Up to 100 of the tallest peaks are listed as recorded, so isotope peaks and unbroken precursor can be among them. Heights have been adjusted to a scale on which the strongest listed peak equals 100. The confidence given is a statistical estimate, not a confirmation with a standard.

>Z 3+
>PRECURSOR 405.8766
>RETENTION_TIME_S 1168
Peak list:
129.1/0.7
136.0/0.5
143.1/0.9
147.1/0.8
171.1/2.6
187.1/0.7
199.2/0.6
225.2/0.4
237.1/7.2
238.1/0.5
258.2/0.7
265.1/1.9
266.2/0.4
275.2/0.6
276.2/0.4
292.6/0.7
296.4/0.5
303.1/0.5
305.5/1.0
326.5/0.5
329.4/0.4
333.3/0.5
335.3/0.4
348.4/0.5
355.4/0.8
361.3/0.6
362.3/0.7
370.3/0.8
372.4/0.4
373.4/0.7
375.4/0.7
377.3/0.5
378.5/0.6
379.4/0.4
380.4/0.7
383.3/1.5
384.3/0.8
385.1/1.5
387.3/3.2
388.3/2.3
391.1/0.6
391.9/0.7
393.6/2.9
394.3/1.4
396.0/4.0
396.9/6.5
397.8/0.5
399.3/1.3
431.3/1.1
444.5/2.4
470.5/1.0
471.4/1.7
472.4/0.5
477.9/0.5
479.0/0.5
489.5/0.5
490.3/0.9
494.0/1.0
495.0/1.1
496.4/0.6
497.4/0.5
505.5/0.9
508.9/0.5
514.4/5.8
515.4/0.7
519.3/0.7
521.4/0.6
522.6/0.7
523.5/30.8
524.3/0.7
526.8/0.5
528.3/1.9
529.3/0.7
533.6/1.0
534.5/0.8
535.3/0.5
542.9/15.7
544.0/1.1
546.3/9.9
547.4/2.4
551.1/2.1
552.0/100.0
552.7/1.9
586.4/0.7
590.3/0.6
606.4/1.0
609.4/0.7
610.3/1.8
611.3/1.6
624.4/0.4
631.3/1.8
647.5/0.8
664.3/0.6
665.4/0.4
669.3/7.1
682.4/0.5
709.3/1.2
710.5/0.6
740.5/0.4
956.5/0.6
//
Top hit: IGGTSGHTNMIK
Estimated confidence: 90%
Formula: C50H86N16O17S | Calculated mass: 1214.6078 Da | Precursor mass error: +0.2 ppm | Share of listed intensity explained: 61% | Bond coverage: 4 of 11 | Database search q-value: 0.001 | Protein match: Pyruvate kinase (SAMN02745229_03024, A0A1M6ASV9) | Residues: 455-466 | Taxon: Butyrivibrio fibrisolvens | Measured neutral mass: 1214.608 Da | Residues the ladder does not order: G3-T4, S5-G6, H7-K12
What each peak is: 171.1 -> b2+, 237.1 -> b6++, 444.5 -> y8++, 514.4 -> y10-H2O++, 523.5 -> y10++, 542.9 -> y11-H2O++, 552.0 -> y11++

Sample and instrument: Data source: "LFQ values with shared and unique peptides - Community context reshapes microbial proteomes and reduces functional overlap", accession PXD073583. Conditions of this sample: medium: YCFA medium. The protein sample was treated with trypsin for digestion. The fragmentation method was CID. Expect fragment mass errors of up to 0.5 m/z.